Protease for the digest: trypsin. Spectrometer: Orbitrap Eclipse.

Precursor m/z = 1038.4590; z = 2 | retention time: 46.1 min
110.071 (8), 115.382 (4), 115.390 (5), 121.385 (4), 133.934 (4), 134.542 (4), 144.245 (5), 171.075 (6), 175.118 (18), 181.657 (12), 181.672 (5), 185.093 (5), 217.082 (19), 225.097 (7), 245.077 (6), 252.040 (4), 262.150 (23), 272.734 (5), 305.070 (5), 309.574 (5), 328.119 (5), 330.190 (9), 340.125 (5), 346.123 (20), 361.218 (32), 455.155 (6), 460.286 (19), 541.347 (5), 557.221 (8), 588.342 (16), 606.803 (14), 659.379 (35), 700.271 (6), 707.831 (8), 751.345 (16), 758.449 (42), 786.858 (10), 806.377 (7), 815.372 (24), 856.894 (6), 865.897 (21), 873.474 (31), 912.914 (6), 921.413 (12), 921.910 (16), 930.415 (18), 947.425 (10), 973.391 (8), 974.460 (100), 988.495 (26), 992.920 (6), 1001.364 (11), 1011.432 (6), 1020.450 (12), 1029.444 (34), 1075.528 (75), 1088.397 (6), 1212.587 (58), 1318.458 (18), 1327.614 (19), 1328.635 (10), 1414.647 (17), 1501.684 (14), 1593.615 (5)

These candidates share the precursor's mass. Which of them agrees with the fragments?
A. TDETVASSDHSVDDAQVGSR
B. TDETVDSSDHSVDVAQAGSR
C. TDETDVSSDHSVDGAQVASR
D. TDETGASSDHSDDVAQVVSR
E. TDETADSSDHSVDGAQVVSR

D (TDETGASSDHSDDVAQVVSR). In terms of matched b and y ions, the counts are 7 for A, 8 for B, 8 for C, 26 for D and 11 for E.

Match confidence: almost certain
Peak assignments:
110.071  imm. H
175.118  y1
217.082  b2
225.097  internal HS
245.077  internal DE
262.150  y2
340.125  internal SDH
346.123  b3
361.218  y3
460.286  y4
557.221  b6-18
588.342  y5
606.803  y11^2
659.379  y6
700.271  b14-18^2
707.831  y13^2
751.345  y14^2
758.449  y7
786.858  y15^2
806.377  y16-18^2
815.372  y16^2
856.894  y17-18^2
865.897  y17^2
873.474  y8
921.413  y18-18^2
921.910  y18-17^2
930.415  y18^2
988.495  y9
1001.364  b10
1029.444  precursor-18^2
1075.528  y10
1088.397  b11
1212.587  y11
1318.458  b13
1327.614  y12
1414.647  y13
1501.684  y14